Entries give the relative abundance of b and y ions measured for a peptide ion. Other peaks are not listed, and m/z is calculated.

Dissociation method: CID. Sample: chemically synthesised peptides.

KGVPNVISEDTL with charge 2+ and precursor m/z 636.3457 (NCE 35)
1) 186.124 = 1 [b(2)+]
2) 233.150 = 5 [y(2)+]
3) 285.192 = 10 [b(3)+]
4) 298.182 = 1 [b(6)++]
5) 348.177 = 3 [y(3)+]
6) 382.245 = 1 [b(4)+]
7) 398.240 = 1 [b(8)++]
8) 477.219 = 11 [y(4)+]
9) 496.288 = 3 [b(5)+]
10) 520.275 = 5 [b(10)++]
11) 564.251 = 29 [y(5)+]
12) 570.798 = 100 [b(11)++]
13) 595.356 = 22 [b(6)+]
14) 677.335 = 17 [y(6)+]
15) 708.440 = 46 [b(7)+]
16) 776.404 = 2 [y(7)+]
17) 795.472 = 9 [b(8)+]
18) 890.447 = 1 [y(8)+]
19) 924.515 = 10 [b(9)+]
20) 987.499 = 20 [y(9)+]
21) 1039.542 = 15 [b(10)+]
22) 1086.568 = 1 [y(10)+]
23) 1140.589 = 8 [b(11)+]
24) 1143.589 = 1 [y(11)+]

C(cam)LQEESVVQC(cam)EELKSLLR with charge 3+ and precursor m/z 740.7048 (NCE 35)
1) 274.122 = 11 [b(2)+]
2) 288.203 = 1 [y(2)+]
3) 365.253 = 1 [y(6)++]
4) 401.287 = 3 [y(3)+]
5) 402.181 = 17 [b(3)+]
6) 488.319 = 10 [y(4)+]
7) 494.295 = 2 [y(8)++]
8) 531.223 = 7 [b(4)+]
9) 574.311 = 10 [y(9)++]
10) 616.414 = 5 [y(5)+]
11) 638.340 = 13 [y(10)++]
12) 660.266 = 10 [b(5)+]
13) 687.874 = 33 [y(11)++]
14) 729.498 = 30 [y(6)+]
15) 747.298 = 1 [b(6)+]
16) 780.924 = 54 [y(13)++]
17) 845.446 = 65 [y(14)++]
18) 846.366 = 20 [b(7)+]
19) 858.541 = 3 [y(7)+]
20) 866.898 = 2 [b(14)++]
21) 910.414 = 100 [b(15)++]
22) 945.435 = 3 [b(8)+]
23) 987.583 = 2 [y(8)+]
24) 1073.493 = 1 [b(9)+]
25) 1147.614 = 2 [y(9)+]
26) 1233.524 = 1 [b(10)+]
27) 1275.673 = 2 [y(10)+]
28) 1362.566 = 1 [b(11)+]
29) 1374.741 = 1 [y(11)+]
30) 1604.693 = 1 [b(13)+]

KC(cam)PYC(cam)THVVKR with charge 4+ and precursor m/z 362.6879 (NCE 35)
1) 145.070 = 1 [b(2)++]
2) 152.111 = 1 [y(2)++]
3) 167.788 = 1 [y(4)+++]
4) 175.119 = 22 [y(1)+]
5) 193.596 = 2 [b(3)++]
6) 201.645 = 2 [y(3)++]
7) 247.157 = 6 [y(6)+++]
8) 251.179 = 5 [y(4)++]
9) 275.128 = 5 [b(4)++]
10) 289.133 = 9 [b(2)+]
11) 300.501 = 10 [y(7)+++]
12) 303.214 = 8 [y(2)+]
13) 316.467 = 6 [b(7)+++]
14) 319.708 = 13 [y(5)++]
15) 349.490 = 14 [b(8)+++]
16) 355.143 = 27 [b(5)++]
17) 370.232 = 54 [y(6)++]
18) 382.513 = 10 [b(9)+++]
19) 386.186 = 16 [b(3)+]
20) 387.206 = 49 [y(9)+++]
21) 402.282 = 13 [y(3)+]
22) 405.667 = 8 [b(6)++]
23) 450.248 = 100 [y(7)++]
24) 474.197 = 4 [b(7)++]
25) 501.351 = 10 [y(4)+]
26) 523.731 = 2 [b(8)++]
27) 531.779 = 4 [y(8)++]
28) 549.249 = 8 [b(4)+]
29) 573.265 = 1 [b(9)++]
30) 637.313 = 1 [b(10)++]
31) 638.410 = 1 [y(5)+]
32) 660.321 = 1 [y(10)++]
33) 709.280 = 1 [b(5)+]
34) 739.457 = 1 [y(6)+]

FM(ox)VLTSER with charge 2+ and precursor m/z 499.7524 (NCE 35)
1) 175.119 = 1 [y(1)+]
2) 295.111 = 44 [b(2)+]
3) 303.166 = 1 [y(5)++]
4) 304.162 = 2 [y(2)+]
5) 352.701 = 1 [y(6)++]
6) 391.194 = 11 [y(3)+]
7) 394.180 = 33 [b(3)+]
8) 426.218 = 7 [y(7)++]
9) 492.241 = 30 [y(4)+]
10) 507.264 = 3 [b(4)+]
11) 605.325 = 50 [y(5)+]
12) 608.311 = 4 [b(5)+]
13) 695.343 = 1 [b(6)+]
14) 704.394 = 100 [y(6)+]
15) 824.386 = 1 [b(7)+]
16) 851.429 = 2 [y(7)+]

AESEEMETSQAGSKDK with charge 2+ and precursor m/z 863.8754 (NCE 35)
1) 262.140 = 1 [y(2)+]
2) 288.119 = 1 [b(3)+]
3) 390.235 = 5 [y(3)+]
4) 417.162 = 3 [b(4)+]
5) 461.235 = 2 [y(9)++]
6) 477.267 = 7 [y(4)+]
7) 525.757 = 1 [y(10)++]
8) 534.288 = 12 [y(5)+]
9) 546.204 = 3 [b(5)+]
10) 591.277 = 4 [y(11)++]
11) 605.325 = 15 [y(6)+]
12) 655.798 = 9 [y(12)++]
13) 677.245 = 5 [b(6)+]
14) 720.320 = 9 [y(13)++]
15) 733.309 = 8 [b(14)++]
16) 733.384 = 8 [y(7)+]
17) 763.836 = 100 [y(14)++]
18) 790.823 = 2 [b(15)++]
19) 806.287 = 9 [b(7)+]
20) 820.416 = 31 [y(8)+]
21) 828.357 = 5 [y(15)++]
22) 907.335 = 4 [b(8)+]
23) 921.464 = 53 [y(9)+]
24) 994.367 = 4 [b(9)+]
25) 1050.506 = 36 [y(10)+]
26) 1122.426 = 7 [b(10)+]
27) 1181.547 = 43 [y(11)+]
28) 1193.463 = 6 [b(11)+]
29) 1250.484 = 2 [b(12)+]
30) 1310.589 = 14 [y(12)+]
31) 1337.516 = 2 [b(13)+]
32) 1439.632 = 4 [y(13)+]
33) 1465.611 = 2 [b(14)+]
34) 1526.664 = 5 [y(14)+]
35) 1580.638 = 7 [b(15)+]

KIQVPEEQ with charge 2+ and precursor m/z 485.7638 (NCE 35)
1) 147.076 = 4 [y(1)+]
2) 235.160 = 1 [b(4)++]
3) 242.186 = 2 [b(2)+]
4) 276.119 = 2 [y(2)+]
5) 348.208 = 1 [b(6)++]
6) 370.245 = 14 [b(3)+]
7) 405.162 = 1 [y(3)+]
8) 412.729 = 4 [b(7)++]
9) 469.313 = 100 [b(4)+]
10) 502.214 = 88 [y(4)+]
11) 566.366 = 2 [b(5)+]
12) 601.283 = 14 [y(5)+]
13) 695.409 = 7 [b(6)+]
14) 729.341 = 2 [y(6)+]
15) 824.451 = 19 [b(7)+]
16) 842.425 = 1 [y(7)+]

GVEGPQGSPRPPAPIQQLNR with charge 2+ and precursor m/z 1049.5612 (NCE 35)
1) 343.161 = 1 [b(4)+]
2) 402.246 = 1 [y(3)+]
3) 440.214 = 1 [b(5)+]
4) 483.244 = 1 [b(10)++]
5) 530.305 = 1 [y(4)+]
6) 567.325 = 2 [y(10)++]
7) 568.273 = 1 [b(6)+]
8) 580.296 = 1 [b(12)++]
9) 625.294 = 1 [b(7)+]
10) 645.375 = 1 [y(11)++]
11) 658.363 = 1 [y(5)+]
12) 664.341 = 1 [b(14)++]
13) 693.902 = 10 [y(12)++]
14) 712.326 = 3 [b(8)+]
15) 737.418 = 4 [y(13)++]
16) 765.929 = 2 [y(14)++]
17) 771.447 = 1 [y(6)+]
18) 784.913 = 1 [b(16)++]
19) 809.379 = 2 [b(9)+]
20) 829.958 = 1 [y(15)++]
21) 848.942 = 1 [b(17)++]
22) 868.500 = 8 [y(7)+]
23) 878.484 = 3 [y(16)++]
24) 905.484 = 1 [b(18)++]
25) 906.995 = 100 [y(17)++]
26) 939.537 = 2 [y(8)+]
27) 962.505 = 2 [b(19)++]
28) 965.480 = 15 [b(10)+]
29) 971.516 = 2 [y(18)++]
30) 1021.051 = 1 [y(19)++]
31) 1036.590 = 2 [y(9)+]
32) 1062.533 = 1 [b(11)+]
33) 1133.643 = 28 [y(10)+]
34) 1159.585 = 1 [b(12)+]
35) 1230.623 = 4 [b(13)+]
36) 1327.675 = 2 [b(14)+]
37) 1386.796 = 1 [y(12)+]
38) 1440.759 = 2 [b(15)+]
39) 1568.818 = 2 [b(16)+]
40) 1658.909 = 1 [y(15)+]
41) 1696.877 = 1 [b(17)+]
42) 1924.004 = 3 [b(19)+]
43) 1942.025 = 1 [y(18)+]